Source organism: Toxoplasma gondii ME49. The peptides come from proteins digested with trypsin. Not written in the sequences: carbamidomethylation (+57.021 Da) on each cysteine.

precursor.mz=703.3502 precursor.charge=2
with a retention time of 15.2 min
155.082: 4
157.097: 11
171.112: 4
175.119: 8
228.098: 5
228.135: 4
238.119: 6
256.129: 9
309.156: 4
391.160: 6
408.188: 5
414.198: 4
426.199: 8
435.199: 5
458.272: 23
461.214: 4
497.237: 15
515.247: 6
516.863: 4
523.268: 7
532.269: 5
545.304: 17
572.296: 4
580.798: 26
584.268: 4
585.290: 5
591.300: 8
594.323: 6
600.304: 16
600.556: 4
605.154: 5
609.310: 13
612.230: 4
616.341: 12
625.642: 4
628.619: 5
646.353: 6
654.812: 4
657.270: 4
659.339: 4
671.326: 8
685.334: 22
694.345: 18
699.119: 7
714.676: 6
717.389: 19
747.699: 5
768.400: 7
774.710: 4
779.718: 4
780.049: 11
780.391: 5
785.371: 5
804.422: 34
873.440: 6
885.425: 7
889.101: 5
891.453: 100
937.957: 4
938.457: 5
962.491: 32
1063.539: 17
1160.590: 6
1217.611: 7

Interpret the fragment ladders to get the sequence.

A precursor at m/z 703.3502 with charge 2+ means a neutral mass of 1404.686 Da.

y-ion series, C-terminus onward, starting at 19.018 (water plus a proton):
y1 175.119: +156.101 = R
y? 458.272: +283.153 = a gap, not read here
y? 545.304: +87.032 = S
y? 616.341: +71.037 = A
y? 717.389: +101.048 = T
y? 804.422: +87.033 = S
y? 891.453: +87.031 = S
y? 962.491: +71.038 = A
y? 1063.539: +101.048 = T
y? 1160.590: +97.051 = P
y? 1217.611: +57.021 = G
Delta mass, final y ion to intact peptide (MH+): 188.08 = a gap that may be S + T (this step gives no order)

That gives (188.08 Da)GPTASSTAS(283.153 Da)R; these steps do not settle the rest.

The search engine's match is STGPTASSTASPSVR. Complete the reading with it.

188.08 = ST (calculated 188.080)
283.153 = PSV (calculated 283.153)
Whole peptide: calculated 1404.684 Da, measured 1404.686.

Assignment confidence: very strong
Annotated peaks:
155.08 → GP internal
175.12 → y1
228.10 → b3-H2O
238.12 → TGP-H2O internal
256.13 → TGP internal
426.20 → b5-H2O
458.27 → y4
497.24 → b6-H2O
515.25 → b6
523.27 → y11-H2O^2
532.27 → y11^2
545.30 → y5
580.80 → y12^2
584.27 → b7-H2O
600.30 → y13-H2O^2
609.31 → y13^2
616.34 → y6
694.35 → p-H2O^2
717.39 → y7
804.42 → y8
873.44 → y9-H2O
891.45 → y9
962.49 → y10
1063.54 → y11
1160.59 → y12
1217.61 → y13